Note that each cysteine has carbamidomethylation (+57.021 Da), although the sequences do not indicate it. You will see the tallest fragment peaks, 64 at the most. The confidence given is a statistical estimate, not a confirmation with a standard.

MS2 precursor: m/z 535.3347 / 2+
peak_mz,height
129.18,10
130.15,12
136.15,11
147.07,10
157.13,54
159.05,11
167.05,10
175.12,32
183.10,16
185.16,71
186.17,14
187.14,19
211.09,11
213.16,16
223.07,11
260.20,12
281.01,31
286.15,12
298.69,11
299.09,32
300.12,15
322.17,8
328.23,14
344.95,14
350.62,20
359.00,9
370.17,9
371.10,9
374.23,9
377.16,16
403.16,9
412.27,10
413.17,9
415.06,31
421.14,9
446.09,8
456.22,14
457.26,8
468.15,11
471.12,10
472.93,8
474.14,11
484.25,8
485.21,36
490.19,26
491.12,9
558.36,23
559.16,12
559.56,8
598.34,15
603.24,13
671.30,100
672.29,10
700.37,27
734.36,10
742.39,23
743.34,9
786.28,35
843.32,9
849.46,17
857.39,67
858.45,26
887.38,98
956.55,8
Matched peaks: 147.07: y1; 671.30: y7; 742.39: y8; 857.39: y9; 956.55: y10; 213.16: b2; 328.23: b3; 456.22: b5; 299.09: y3-18; 412.27: y4-18; 185.16: a2; 371.10: a4; 672.29: y7 iso1; 743.34: y8 iso1; 858.45: y9 iso1
Possible peptides:
- LVDAGAIILGK	strong, 85%
- LVDALGQILK	very weak, 5%
More than one peptide fits the precursor and some of the fragments.
Formula: C49H88N12O14
Monoisotopic mass: 1068.6543 Da
Explained intensity: 33%
Bond coverage: 6 of 10
Neutral mass: 1068.655 Da
Order not shown by the fragments: A6-G10

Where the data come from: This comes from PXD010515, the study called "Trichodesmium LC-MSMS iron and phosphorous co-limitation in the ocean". The sample derives from Trichodesmium erythraeum IMS101. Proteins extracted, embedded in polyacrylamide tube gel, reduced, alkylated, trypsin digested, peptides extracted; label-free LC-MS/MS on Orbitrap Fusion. Sample details: strain: IMS101. The digest was prepared with trypsin. MS/MS acquired on Orbitrap Fusion. MS2 resolution: low (0.5 m/z tolerance).